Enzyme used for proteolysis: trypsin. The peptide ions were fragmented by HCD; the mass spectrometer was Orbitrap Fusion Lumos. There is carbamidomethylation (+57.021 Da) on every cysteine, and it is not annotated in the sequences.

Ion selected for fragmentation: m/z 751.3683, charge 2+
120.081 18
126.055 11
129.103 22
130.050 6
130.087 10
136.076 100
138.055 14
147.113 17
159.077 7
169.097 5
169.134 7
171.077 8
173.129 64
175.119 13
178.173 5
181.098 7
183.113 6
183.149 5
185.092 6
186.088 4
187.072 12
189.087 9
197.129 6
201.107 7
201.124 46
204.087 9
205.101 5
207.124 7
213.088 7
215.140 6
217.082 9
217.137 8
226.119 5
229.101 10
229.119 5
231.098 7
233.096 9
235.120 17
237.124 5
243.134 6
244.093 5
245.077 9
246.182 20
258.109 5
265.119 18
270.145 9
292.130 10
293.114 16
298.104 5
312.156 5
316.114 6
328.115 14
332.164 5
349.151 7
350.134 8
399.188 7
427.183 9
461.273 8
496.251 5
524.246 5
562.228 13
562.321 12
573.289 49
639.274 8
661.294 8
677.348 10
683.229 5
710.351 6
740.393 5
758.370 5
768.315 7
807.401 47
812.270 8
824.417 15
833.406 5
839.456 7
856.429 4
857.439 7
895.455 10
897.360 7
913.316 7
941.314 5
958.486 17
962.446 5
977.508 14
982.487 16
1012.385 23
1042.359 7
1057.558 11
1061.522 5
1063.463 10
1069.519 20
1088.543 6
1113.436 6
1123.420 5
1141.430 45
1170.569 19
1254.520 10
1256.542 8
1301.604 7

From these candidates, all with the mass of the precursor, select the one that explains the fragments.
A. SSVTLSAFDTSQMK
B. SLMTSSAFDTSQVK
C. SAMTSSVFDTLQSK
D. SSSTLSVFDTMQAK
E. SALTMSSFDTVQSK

Option: B; peptide: SLMTSSAFDTSQVK.

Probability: 0.99
Peak labels:
147.113 → y1
246.182 → y2
461.273 → y4
562.321 → y5
677.348 → y6
824.417 → y7
895.455 → y8
982.487 → y9
1069.519 → y10
1170.569 → y11
1301.604 → y12
201.124 → b2
332.164 → b3
1256.542 → b12
129.103 → y1-H2O
130.087 → y1-NH3
183.113 → b2-H2O
173.129 → a2
120.081 → Imm-F